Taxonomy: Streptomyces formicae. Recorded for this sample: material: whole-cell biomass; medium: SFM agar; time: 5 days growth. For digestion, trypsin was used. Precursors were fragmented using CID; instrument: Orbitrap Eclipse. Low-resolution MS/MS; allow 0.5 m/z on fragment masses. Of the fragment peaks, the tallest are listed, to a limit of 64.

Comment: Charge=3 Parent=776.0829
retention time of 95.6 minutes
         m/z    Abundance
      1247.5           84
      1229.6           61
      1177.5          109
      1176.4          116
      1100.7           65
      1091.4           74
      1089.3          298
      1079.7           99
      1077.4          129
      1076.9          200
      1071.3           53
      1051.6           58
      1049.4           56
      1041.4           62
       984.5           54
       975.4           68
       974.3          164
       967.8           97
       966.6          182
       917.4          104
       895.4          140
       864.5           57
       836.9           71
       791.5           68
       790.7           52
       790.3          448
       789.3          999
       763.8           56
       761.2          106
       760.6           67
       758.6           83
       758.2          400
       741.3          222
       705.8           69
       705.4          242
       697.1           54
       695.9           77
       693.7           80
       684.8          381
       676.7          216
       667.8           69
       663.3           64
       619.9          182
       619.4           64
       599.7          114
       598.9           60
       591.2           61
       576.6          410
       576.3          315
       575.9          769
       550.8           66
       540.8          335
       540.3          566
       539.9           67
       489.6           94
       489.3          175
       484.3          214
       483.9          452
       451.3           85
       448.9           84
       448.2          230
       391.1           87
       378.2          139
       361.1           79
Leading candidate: [TMTpro]-ALPPVLALASDGQPTDDWR [secure, 99%]
Mods: a TMTpro tag on the N-terminus
Share of listed intensity explained: 54%
Neutral mass: 2325.227 Da
Order not shown by the fragments: A1-L2, P3-L6, P14-T15
What each peak is: 361.1 = y2; 448.2 = b6^2; 483.9 = b7^2; 489.3 = b2; 540.3 = b8^2; 575.9 = b9^2; 591.2 = y4; 619.4 = b10^2; 667.8 = b11-H2O^2; 705.4 = b12^2; 763.8 = y14-H2O^2; 789.3 = y6; 790.3 = y6 M+1; 895.4 = b6; 917.4 = y7; 966.6 = b7; 967.8 = b7 M+1; 974.3 = y8; 975.4 = y8 M+1; 1051.6 = a8; 1076.9 = b18^2; 1079.7 = b8; 1089.3 = y9; 1176.4 = y10; 1247.5 = y11